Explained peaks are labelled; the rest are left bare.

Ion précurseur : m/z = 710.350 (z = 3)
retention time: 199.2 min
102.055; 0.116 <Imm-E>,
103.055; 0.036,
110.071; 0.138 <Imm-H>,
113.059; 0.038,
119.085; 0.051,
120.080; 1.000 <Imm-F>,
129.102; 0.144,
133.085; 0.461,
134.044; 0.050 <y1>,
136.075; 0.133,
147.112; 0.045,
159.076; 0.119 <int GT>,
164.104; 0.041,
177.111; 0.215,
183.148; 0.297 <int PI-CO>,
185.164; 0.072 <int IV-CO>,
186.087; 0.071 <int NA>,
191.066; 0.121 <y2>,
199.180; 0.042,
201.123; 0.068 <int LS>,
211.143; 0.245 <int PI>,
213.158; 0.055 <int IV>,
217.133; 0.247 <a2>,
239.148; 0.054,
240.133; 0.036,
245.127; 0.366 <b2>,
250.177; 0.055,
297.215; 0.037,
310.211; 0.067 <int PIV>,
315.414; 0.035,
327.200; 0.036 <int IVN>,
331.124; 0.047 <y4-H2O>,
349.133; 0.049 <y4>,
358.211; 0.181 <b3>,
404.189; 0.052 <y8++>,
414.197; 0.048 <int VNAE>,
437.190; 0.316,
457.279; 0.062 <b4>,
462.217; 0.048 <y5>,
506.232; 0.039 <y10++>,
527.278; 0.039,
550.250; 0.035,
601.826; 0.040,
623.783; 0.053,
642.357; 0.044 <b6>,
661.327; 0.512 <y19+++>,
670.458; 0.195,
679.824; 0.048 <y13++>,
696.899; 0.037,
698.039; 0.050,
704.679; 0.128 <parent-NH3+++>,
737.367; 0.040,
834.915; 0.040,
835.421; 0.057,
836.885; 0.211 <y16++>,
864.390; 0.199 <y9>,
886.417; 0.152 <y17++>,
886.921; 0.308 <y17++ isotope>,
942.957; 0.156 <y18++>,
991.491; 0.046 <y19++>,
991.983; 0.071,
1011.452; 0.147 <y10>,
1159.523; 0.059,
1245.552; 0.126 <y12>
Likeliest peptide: FPIVNAELSFFGHAHLGTGD
Confidence: 0.99
Runners-up: none
PTMs: none; Chemical formula: C99H141N25O28; Backbone bonds with an ion: 14 of 19; Source protein: Transferrin receptor protein 1 (TFRC, P02786); Residues: 288-307; Order taken from the database: N5-A6, S9-F10, H13-H15, G17-T18

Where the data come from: Sample origin: Homo sapiens. Peptides were fragmented with HCD.